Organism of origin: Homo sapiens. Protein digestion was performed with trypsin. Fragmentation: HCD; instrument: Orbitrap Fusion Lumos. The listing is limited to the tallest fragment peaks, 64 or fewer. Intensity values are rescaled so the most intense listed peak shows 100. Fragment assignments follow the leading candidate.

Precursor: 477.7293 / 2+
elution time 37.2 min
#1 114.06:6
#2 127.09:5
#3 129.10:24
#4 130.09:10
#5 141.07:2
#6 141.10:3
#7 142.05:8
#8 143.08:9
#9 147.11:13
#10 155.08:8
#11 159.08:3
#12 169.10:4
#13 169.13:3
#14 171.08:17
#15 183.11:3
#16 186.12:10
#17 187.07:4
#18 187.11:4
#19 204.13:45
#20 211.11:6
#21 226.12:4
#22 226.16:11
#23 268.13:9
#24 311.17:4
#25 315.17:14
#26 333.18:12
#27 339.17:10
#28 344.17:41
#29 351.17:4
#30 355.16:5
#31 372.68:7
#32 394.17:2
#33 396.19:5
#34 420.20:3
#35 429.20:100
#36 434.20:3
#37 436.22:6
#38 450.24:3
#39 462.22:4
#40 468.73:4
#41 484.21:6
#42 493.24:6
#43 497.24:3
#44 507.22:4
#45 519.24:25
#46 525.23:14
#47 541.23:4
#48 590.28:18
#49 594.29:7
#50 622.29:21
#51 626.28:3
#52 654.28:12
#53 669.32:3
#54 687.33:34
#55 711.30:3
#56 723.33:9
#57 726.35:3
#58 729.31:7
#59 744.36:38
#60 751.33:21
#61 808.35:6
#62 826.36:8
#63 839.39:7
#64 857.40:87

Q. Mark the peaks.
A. 147.11 is y(1); 204.13 is y(2); 333.18 is y(3); 462.22 is y(4); 519.24 is y(5); 857.40 is y(9); 429.20 is y(9)++; 436.22 is b(5); 493.24 is b(6); 622.29 is b(7); 751.33 is b(8); 808.35 is b(9); 129.10 is y(1)-H2O; 130.09 is y(1)-NH3; 186.12 is y(2)-H2O; 187.11 is y(2)-NH3; 315.17 is y(3)-H2O; 839.39 is y(9)-H2O; 420.20 is y(9)-H2O++; 594.29 is a(7); 723.33 is a(8); 468.73 is parent-H2O++; 127.09 is internal PG-CO; 155.08 is internal PG; 159.08 is internal GE-CO; 187.07 is internal GE; 339.17 is internal PGPS; 396.19 is internal PGPSG; 525.23 is internal PGPSGE

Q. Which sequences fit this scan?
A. PPGPSGEEGK
Confidence in the match: 0.99
Alternatives: none

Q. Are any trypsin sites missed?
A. No, none.

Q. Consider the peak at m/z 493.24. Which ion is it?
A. That's b(6) at m/z 493.24, in other words the first 6 residues (PPGPSG), charge 1+.